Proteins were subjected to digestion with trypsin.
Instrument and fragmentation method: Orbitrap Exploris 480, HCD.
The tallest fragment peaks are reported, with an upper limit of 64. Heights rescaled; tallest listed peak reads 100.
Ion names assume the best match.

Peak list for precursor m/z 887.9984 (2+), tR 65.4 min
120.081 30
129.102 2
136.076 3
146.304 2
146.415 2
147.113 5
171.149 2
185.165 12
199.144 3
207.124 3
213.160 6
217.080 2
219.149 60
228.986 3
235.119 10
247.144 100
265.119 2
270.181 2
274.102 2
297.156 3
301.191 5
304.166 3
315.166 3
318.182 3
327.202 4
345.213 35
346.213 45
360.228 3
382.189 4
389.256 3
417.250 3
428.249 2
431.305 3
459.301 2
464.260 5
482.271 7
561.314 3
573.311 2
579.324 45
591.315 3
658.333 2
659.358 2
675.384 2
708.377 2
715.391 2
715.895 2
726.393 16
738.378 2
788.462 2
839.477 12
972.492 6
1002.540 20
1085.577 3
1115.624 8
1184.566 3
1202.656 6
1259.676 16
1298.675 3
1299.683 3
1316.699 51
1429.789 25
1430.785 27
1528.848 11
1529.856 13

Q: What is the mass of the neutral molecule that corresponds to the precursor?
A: 1773.982 Da; that is (m/z − 1.00728) times 2.

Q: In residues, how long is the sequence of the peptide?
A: 16 residues in total.

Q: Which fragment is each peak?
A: y1 147.113; y3 345.213; y4 482.271; y5 579.324; y6 726.393; y7 839.477; y8 1002.540; y9 1115.624; y10 1202.656; y11 1259.676; y12 1316.699; y13 1429.789; y13(2+) 715.391; y14 1528.848; b2 247.144; b3 346.213; b4 459.301; b13 1430.785; b13(2+) 715.895; y1-18 129.102; y3-18 327.202; y4-18 464.260; y5-18 561.314; y6-18 708.377; y12-17 1299.683; a2 219.149; a4 431.305; internal VV-28 171.149; internal VL-28 185.165; internal VV 199.144; internal PH-28 207.124; internal VL 213.160; internal PH 235.119; internal VLG 270.181; internal LGGS 315.166; internal FPH 382.189; imm F 120.081; imm Y 136.076; y14 isotope 1529.856

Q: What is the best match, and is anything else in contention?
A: FVVLGGSLYLFPHPTK
Confidence: confident, 99%

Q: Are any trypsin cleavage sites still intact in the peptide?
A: Count: 0.

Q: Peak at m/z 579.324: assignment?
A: That's y5 at m/z 579.324, in other words the last 5 residues (PHPTK), charge 1+.